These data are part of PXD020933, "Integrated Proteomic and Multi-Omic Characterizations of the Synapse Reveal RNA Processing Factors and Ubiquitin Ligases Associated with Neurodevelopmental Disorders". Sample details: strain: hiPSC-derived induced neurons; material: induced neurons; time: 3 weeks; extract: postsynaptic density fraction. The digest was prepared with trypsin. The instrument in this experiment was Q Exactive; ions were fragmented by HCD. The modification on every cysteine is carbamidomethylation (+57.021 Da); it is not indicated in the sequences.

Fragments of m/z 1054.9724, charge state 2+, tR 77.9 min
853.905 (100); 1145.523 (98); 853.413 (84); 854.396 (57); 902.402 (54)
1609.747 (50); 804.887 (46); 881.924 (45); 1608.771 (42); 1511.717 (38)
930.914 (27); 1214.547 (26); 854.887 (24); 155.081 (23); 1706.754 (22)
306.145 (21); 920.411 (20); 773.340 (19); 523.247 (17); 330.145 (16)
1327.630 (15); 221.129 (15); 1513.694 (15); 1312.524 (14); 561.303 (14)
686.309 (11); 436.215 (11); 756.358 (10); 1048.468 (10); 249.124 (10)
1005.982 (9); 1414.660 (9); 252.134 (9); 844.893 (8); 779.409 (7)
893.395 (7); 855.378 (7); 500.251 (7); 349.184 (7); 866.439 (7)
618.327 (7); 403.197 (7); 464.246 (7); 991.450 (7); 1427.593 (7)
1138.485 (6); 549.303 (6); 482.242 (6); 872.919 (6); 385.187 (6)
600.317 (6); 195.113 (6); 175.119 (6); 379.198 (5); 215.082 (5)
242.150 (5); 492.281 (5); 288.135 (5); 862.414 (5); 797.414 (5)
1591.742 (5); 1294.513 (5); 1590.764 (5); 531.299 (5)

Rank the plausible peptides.
TFGPPPSLS(+79.97)PGAFSYSSSSR, 99%

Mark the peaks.
1145.52,y(11)
853.41,y(17)-H3PO4++
902.40,y(17)++
804.89,y(16)-H3PO4++
881.92,y(18)-H3PO4++
1608.77,y(16)-H3PO4
1511.72,y(15)-H3PO4
930.91,y(18)++
1214.55,y(12)-H3PO4
155.08,internal-GP
1706.75,y(16)
306.15,b(3)
920.41,y(8)
773.34,y(7)
523.25,y(5)
1327.63,y(13)-H3PO4
221.13,a(2)
1312.52,y(12)
686.31,y(6)
436.22,y(4)
756.36,y(15)-H3PO4++
1048.47,y(10)
249.12,b(2)
1005.98,prec-H3PO4++
1414.66,y(14)-H3PO4
252.13,internal-GPP
779.41,b(8)-H2O
893.40,y(17)-H2O++
500.25,b(5)
349.18,y(3)
866.44,b(9)-H3PO4
403.20,b(4)
991.45,y(9)
482.24,b(5)-H2O
385.19,b(4)-H2O
195.11,internal-PP
175.12,y(1)
379.20,internal-PPPS
492.28,internal-PPPSL
288.14,b(3)-H2O
797.41,b(8)
1294.51,y(12)-H2O

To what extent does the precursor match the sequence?
We calculate m/z 1054.9699, so the error is +2.4 ppm.

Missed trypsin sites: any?
Missed sites: 0.

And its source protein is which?
Peripherin (PRPH, P41219, Homo sapiens), residues 20 to 39 (other genes whose proteins hold it: 1).